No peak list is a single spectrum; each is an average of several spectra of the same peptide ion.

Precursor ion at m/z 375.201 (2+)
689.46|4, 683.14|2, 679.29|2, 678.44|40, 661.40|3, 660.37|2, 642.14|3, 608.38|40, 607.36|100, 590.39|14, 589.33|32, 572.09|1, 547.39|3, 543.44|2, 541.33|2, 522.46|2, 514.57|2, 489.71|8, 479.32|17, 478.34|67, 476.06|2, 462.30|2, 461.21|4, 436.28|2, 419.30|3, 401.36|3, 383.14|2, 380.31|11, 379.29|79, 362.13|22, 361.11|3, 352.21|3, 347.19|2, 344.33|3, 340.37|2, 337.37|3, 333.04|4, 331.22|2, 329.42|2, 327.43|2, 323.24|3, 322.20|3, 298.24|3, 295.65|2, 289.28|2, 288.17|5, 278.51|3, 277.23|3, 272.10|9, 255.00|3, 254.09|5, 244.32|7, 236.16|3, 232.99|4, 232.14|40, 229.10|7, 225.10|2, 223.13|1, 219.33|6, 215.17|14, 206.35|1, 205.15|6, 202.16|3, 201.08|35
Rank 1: AAEVFGR
Certainty: confident, 99%
Modifications: none
Elemental formula: C33H52N10O10
Theoretical neutral mass: 748.3868 Da
Backbone bonds with an ion: 5 of 6
Protein match: Thymidine phosphorylase (deoA, P07650)
Protein positions: 309-315
Protein's organism: Escherichia coli
Order not shown by the fragments: G6-R7
Peak assignments:
- y2-NH3, 215.17
- y2, 232.14
- b3-H2O, 254.09
- b3, 272.10
- y3-NH3, 362.13
- y3, 379.29
- y3 isotope, 380.31
- y4, 478.34
- y4 isotope, 479.32
- y5, 607.36
- y5 isotope, 608.38
- y6-NH3, 661.40
- y6, 678.44
- y6 isotope, 679.29

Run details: The biological material was derived from Escherichia coli. Fragmentation technique: HCD. Fragment m/z values are accurate only to about 0.5.